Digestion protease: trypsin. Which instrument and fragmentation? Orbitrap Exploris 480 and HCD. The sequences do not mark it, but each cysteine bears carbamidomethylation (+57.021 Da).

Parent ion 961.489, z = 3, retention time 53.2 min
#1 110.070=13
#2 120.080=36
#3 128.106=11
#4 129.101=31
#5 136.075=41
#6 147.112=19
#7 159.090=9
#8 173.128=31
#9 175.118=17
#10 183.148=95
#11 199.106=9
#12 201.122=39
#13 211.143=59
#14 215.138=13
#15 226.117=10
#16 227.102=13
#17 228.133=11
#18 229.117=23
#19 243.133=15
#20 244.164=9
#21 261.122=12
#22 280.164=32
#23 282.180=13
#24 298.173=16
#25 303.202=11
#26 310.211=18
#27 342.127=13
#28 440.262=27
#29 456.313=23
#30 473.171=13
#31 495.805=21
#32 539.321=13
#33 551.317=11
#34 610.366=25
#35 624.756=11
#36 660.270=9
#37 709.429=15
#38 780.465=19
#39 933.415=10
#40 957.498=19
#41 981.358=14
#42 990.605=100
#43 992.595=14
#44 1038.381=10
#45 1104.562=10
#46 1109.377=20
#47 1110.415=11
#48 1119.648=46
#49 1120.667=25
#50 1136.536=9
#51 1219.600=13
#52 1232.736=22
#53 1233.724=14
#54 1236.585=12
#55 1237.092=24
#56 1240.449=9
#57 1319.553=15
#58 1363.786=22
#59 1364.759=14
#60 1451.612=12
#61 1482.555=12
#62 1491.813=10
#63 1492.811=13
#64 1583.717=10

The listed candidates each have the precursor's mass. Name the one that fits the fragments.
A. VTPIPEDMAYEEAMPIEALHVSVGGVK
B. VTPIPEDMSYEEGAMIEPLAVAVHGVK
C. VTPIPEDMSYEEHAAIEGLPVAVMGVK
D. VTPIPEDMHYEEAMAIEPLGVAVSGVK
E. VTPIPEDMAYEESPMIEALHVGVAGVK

Candidate B. b and y ions matched: 5 for A, 16 for B, 6 for C, 5 for D and 5 for E.

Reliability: 90%
Fragment matches: 110.070 = H immonium; 129.101 = y1-H2O; 136.075 = Y immonium; 147.112 = y1; 173.128 = a2; 183.148 = internal-PI-CO; 199.106 = internal-TP; 201.122 = b2; 211.143 = internal-PI; 215.138 = internal-IE-CO; 227.102 = internal-PE; 243.133 = internal-IE; 280.164 = b3-H2O; 282.180 = internal-PLA; 298.173 = b3; 303.202 = y3; 342.127 = internal-PED; 440.262 = y4; 473.171 = internal-PEDM; 495.805 = y10 2+; 539.321 = y5; 551.317 = y11-H2O 2+; 610.366 = y6; 709.429 = y7; 780.465 = y8; 990.605 = y10; 1119.648 = y11; 1232.736 = y12; 1236.585 = y23 2+; 1237.092 = y23 2+ 13C; 1363.786 = y13; 1491.813 = y15; 1492.811 = y15 13C